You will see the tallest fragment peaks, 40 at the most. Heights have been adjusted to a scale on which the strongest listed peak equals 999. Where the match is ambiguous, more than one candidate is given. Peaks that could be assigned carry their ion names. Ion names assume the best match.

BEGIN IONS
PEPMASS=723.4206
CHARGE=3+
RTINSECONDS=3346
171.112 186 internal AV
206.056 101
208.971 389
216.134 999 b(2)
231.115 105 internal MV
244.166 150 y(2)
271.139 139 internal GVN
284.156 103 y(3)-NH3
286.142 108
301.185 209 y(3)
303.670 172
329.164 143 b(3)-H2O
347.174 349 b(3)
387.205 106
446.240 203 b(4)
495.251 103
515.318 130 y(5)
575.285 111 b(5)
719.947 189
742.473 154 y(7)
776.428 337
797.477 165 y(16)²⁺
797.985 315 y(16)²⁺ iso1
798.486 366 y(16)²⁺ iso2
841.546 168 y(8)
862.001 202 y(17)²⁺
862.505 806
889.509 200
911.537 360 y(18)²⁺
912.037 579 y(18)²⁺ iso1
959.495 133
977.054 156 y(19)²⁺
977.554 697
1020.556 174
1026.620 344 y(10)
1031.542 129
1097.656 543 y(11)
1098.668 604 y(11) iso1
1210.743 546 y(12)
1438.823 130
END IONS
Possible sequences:
1. SKMVEGVNILANAVKVTLGPK 99%
Mods: none
Monoisotopic mass: 2167.2399 Da
Precursor error: +0.1 ppm
Neutral mass: 2167.240 Da

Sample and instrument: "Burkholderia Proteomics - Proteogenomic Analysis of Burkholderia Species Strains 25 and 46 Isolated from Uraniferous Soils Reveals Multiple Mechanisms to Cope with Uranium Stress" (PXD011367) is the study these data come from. In terms of species, the sample is from Burkholderia sp. H5.7(2011). Recorded for this sample: strain: SRS-46; genome: SAMN08567954; material: cells; treatment: uranyl nitrate; dose: 1000 µM uranium; time: 1 day; medium: 4 M medium with 0.04% yeast extract. Peptides were produced with trypsin as the protease. What were the spectra measured on? Q Exactive.